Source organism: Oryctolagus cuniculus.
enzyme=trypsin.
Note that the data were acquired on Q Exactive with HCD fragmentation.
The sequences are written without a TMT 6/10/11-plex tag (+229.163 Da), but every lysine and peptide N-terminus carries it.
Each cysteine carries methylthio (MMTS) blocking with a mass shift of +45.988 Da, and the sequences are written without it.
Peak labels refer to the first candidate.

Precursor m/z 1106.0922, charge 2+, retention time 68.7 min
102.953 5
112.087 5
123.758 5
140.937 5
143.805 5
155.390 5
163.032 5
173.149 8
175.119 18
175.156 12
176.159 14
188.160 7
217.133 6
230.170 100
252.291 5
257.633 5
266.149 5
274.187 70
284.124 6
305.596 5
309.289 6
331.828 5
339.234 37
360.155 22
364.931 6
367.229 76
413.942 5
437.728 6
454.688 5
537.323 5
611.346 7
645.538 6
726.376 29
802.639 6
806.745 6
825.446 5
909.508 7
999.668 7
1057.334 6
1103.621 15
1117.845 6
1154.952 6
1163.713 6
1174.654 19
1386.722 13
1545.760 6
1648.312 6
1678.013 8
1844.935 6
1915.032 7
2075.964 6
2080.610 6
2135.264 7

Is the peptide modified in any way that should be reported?
No modifications to list.

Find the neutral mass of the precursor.
It is 2210.170 Da, since (m/z − 1.00728) × 2 gives that value.

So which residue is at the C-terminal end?
It is arginine (R).

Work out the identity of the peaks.
112.09 [immonium R-NH3], 175.12 [y1], 230.17 [intact tag], 266.15 [int APP], 274.19 [y2], 284.12 [int PDA], 339.23 [a1], 360.16 [int PFD], 367.23 [b1], 611.35 [b3], 726.38 [b4], 825.45 [b5], 909.51 [y8], 1103.62 [y10], 1174.65 [y11], 1386.72 [y13], 1844.94 [y17]

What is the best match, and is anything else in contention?
HPFDVPDAPPPPNIVDVR (99%)

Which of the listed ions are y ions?
y1, y2, y8, y10, y11, y13 and y17.

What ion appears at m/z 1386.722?
The annotation at m/z 1386.722 is y13, which stands for the last 13 residues (PDAPPPPNIVDVR), charge 1+.

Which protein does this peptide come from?
Titin (Q28733), residues 2103 to 2120 (other genes whose proteins hold it: 1).